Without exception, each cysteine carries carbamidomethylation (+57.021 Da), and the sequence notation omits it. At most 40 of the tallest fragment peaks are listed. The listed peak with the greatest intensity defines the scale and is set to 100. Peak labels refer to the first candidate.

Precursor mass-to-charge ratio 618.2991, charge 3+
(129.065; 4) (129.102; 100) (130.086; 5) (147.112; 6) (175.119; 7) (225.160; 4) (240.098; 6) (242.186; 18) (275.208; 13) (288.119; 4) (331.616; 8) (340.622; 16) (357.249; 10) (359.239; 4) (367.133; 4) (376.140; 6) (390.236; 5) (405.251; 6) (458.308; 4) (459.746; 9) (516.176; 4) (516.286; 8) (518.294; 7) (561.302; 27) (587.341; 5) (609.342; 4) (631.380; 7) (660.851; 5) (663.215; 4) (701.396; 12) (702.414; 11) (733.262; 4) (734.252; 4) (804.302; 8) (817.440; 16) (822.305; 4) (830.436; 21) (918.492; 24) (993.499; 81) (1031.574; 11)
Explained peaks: {"147.112": "y1 +K", "275.208": "y2 +K", "390.236": "y3 +D", "518.294": "y4 +Q", "631.380": "y5 +I", "702.414": "y6 +A", "817.440": "y7 +D", "918.492": "y8 +T", "459.746": "y8++", "1031.574": "y9 +L", "516.286": "y9++", "660.851": "y12++ +M[+15.9949]AA", "822.305": "b7", "129.102": "y1-H2O", "130.086": "y1-NH3", "240.098": "b2-NH3", "516.176": "b4-NH3", "663.215": "b5-NH3", "733.262": "b6-H2O", "734.252": "b6-NH3", "804.302": "b7-H2O", "288.119": "TDA internal"}
Plausible peptides:
1) QQEM[+15.9949]M[+15.9949]AALTDAIQDKK, 99%
Formula: C75H129N21O29S2
Calculated mass: 1851.8706 Da
Matched intensity: 53%
Bond coverage: 10 of 15
Observed mass: 1851.875 Da
Residues whose order the peaks leave open: Q1-M4, M5-A7

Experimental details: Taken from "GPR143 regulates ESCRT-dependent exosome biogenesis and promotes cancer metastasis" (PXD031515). Sample: Homo sapiens. The measurements were made on Q Exactive.